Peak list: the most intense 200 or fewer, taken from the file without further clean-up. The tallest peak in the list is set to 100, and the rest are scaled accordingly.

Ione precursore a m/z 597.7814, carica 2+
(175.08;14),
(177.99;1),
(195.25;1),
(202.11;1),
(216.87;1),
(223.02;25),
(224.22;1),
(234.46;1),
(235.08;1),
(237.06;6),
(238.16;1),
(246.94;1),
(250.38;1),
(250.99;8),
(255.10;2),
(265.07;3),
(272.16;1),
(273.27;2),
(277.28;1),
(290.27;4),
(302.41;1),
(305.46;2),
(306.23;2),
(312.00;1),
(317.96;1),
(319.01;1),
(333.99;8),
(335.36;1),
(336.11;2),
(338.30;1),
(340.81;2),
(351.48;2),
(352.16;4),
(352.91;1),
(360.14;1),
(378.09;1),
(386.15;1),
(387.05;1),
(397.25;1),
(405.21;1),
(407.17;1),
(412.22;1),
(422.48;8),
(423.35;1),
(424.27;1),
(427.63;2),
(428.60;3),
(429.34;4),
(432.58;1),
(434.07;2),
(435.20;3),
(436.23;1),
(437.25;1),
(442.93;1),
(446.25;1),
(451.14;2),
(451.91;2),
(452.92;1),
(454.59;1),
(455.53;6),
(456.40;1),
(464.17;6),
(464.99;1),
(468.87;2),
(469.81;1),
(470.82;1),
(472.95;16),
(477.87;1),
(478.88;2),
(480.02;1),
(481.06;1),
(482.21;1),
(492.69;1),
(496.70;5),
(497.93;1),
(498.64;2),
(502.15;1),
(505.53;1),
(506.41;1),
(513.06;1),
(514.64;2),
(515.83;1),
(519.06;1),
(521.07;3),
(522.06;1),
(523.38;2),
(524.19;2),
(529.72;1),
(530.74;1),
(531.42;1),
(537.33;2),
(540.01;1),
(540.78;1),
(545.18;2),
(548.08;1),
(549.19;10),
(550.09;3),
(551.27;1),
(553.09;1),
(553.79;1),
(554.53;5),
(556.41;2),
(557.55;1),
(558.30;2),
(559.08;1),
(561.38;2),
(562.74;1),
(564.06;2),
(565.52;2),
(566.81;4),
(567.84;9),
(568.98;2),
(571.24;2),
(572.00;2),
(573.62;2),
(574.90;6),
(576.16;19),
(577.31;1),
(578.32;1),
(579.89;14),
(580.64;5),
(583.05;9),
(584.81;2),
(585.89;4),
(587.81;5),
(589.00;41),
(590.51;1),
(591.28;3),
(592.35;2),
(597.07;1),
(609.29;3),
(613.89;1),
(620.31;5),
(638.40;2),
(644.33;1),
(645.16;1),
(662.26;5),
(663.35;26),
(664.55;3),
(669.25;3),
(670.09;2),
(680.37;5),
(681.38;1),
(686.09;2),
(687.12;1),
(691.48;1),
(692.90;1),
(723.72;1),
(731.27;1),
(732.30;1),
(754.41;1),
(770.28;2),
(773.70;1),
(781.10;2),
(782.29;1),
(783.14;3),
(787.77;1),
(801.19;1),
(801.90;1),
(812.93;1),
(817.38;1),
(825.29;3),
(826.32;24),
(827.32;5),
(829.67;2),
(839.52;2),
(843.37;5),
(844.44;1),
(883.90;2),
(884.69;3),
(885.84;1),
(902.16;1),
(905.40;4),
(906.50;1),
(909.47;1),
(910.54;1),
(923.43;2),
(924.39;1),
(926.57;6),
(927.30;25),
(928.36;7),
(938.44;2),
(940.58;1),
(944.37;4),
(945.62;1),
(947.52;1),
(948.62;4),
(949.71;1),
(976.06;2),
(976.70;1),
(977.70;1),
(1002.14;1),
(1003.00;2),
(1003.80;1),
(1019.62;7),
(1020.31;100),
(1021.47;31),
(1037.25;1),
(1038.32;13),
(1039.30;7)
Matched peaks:
1020.31  b8
589.00  precursor-18^2
1021.47  b8 isotope
663.35  y5-17
927.30  y7-17
223.02  a2
826.32  y6-17
472.95  y7^2
175.08  y1
333.99  b3-18
250.99  b2
928.36  y7-17 isotope
662.26  y5-18
827.32  y6-17 isotope
680.37  y5
843.37  y6
944.37  y7
352.16  b3
905.40  b7
825.29  y6-18
609.29  y4
591.28  y4-18
844.44  y6 isotope
681.38  y5 isotope
906.50  b7 isotope
Match: SYTYAYRDR (99%)
Precursor mass error: +1.4 ppm
Cleavages seen: 6 of 8
Protein match: Large ribosomal subunit protein bL20 (rplT, A0A2T5IQY7)
Location: 42-50
Observed mass: 1193.548 Da
Residues the ladder does not order: S1-Y2, Y6-R7

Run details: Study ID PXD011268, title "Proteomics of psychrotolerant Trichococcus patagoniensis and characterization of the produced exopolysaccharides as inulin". Material from Trichococcus patagoniensis was analysed. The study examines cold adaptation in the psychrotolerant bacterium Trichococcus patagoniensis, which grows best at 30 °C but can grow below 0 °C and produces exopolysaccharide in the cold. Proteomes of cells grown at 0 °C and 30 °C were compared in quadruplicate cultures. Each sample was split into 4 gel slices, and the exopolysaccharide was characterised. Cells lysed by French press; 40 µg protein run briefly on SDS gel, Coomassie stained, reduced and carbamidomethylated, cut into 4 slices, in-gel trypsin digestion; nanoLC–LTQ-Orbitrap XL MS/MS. Sample conditions: strain: DSM 18806T; material: cells; treatment: growth at 30 °C; extract: French press lysate, in-gel tryptic digest; fraction: gel slice d. Digest: trypsin. For these spectra the fragmentation method was CID. Fragments were measured at unit resolution, so match them within 0.5 m/z.